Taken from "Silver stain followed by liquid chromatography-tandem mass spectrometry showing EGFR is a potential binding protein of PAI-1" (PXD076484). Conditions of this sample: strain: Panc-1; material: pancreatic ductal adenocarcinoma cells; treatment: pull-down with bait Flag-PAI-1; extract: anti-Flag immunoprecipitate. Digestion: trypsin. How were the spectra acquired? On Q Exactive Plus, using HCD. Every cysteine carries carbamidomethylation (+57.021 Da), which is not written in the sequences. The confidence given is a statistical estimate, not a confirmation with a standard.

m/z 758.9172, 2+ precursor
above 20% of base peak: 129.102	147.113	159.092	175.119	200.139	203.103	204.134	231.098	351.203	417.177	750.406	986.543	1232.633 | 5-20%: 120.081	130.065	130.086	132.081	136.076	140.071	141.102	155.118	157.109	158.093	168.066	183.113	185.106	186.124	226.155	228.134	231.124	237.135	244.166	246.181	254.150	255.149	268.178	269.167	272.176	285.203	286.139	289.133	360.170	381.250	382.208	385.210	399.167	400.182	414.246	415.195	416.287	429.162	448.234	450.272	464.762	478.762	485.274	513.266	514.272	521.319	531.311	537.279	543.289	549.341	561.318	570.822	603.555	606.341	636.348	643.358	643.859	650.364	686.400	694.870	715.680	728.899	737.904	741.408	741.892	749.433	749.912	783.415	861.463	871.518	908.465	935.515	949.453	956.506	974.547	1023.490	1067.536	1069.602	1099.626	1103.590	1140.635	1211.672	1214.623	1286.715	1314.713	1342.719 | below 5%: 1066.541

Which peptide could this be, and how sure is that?
KREELSNVLAAMR
Reliability: 99%

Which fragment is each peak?
175.119 is y1, 448.234 is y4, 561.318 is y5, 861.463 is y8, 974.547 is y9, 1103.590 is y10, 1232.633 is y11, 694.870 is y12++, 285.203 is b2, 414.246 is b3, 543.289 is b4, 478.762 is b8++, 1069.602 is b9, 1140.635 is b10, 570.822 is b10++, 1211.672 is b11, 606.341 is b11++, 1342.719 is b12, 157.109 is y1-H2O, 158.093 is y1-NH3, 289.133 is y2-NH3, 360.170 is y3-NH3, 643.358 is y6-NH3, 1214.623 is y11-H2O, 268.178 is b2-NH3, 1314.713 is a12, 749.912 is p-H2O++, 750.406 is p-NH3++, 415.195 is REE internal
Probable second peptide in the scan: TEWLDGKHVVFGK (2+), giving 147.113 is y1, 204.134 is y2, 231.098 is b2, 351.203 is y3, 417.177 is b3, 450.272 is y4, 549.341 is y5, 686.400 is y6, 871.518 is y8, 986.543 is y9, 1099.626 is y10